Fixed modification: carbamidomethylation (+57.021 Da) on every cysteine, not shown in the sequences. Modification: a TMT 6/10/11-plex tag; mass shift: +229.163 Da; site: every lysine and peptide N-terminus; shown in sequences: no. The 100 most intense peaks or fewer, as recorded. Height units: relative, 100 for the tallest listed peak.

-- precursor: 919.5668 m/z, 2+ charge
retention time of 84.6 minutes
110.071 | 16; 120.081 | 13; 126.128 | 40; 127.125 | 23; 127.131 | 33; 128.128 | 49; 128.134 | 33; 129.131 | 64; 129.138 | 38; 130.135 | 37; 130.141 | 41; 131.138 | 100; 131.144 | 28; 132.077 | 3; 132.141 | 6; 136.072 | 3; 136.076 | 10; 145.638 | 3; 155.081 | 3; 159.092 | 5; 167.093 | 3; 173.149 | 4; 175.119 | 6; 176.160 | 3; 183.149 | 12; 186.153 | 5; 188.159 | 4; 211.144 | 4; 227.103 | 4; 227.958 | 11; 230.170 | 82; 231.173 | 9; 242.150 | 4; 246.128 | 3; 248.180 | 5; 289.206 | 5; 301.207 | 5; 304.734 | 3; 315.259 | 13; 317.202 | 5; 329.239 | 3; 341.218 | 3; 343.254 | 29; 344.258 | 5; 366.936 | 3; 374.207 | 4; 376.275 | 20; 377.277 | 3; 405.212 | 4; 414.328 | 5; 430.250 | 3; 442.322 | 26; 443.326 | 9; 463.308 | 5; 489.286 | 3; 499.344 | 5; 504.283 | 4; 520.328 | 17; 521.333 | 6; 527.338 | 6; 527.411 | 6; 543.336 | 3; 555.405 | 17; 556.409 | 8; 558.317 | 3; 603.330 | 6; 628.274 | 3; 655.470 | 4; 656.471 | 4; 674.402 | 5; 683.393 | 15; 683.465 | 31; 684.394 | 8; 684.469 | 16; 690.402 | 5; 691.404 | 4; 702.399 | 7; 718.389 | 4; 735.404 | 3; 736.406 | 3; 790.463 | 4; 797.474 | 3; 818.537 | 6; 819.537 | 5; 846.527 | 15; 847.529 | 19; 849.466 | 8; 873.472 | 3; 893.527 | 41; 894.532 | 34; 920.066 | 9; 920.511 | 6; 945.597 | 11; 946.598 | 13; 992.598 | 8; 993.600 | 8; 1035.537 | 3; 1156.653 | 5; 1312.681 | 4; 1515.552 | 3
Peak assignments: 376.28 is y1 +K, 463.31 is y2 +S, 520.33 is y3 +G, 683.39 is y4 +Y, 893.53 is y6 +PI, 992.60 is y7 +V, 343.25 is b1 +L, 442.32 is b2 +V, 555.41 is b3 +L, 683.47 is b4 +Q, 846.53 is b5 +Y, 945.60 is b6 +V, 315.26 is a1, 414.33 is a2, 527.41 is a3, 655.47 is a4, 818.54 is a5, 183.15 is int(PI-CO), 211.14 is int(PI), 242.15 is int(LQ), 341.22 is int(VLQ), 374.21 is int(PIY), 405.21 is int(LQY), 504.28 is int(VLQY), 136.08 is imm(Y), 230.17 is whole tag, 126.13 is reporter, 127.13 is reporter, 127.13 is reporter, 128.13 is reporter, 128.13 is reporter, 129.13 is reporter, 129.14 is reporter, 130.14 is reporter, 130.14 is reporter, 131.14 is reporter, 131.14 is reporter, 132.14 is reporter M+1, 231.17 is whole tag M+1, 344.26 is b1 M+1, 377.28 is y1 M+1, 443.33 is b2 M+1, 521.33 is y3 M+1, 556.41 is b3 M+1, 684.39 is y4 M+1, 684.47 is b4 M+1, 819.54 is a5 M+1, 894.53 is y6 M+1, 993.60 is y7 M+1
First choice: LVLQYVPIYGSK (confidence 0.99)
Intensity explained: 79%
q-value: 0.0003
Protein: GEO11443p1 (UQCR-6.4, Q500Y7)
Protein positions: 41-52

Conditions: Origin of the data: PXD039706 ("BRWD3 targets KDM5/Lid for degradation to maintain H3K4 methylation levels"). The biological source of the sample is Drosophila melanogaster. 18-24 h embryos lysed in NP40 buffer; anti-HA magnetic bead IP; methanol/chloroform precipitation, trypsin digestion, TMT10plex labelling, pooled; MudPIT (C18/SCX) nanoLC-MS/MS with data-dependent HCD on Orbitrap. Sample conditions: material: embryos; time: 18-24 h after egg laying; extract: anti-HA immunoprecipitation; mixed conditions: BRWD3-HA IP and Oregon-R control IP, 3 replicates each. Protease for the digest: trypsin. Measured on Orbitrap Fusion (HCD).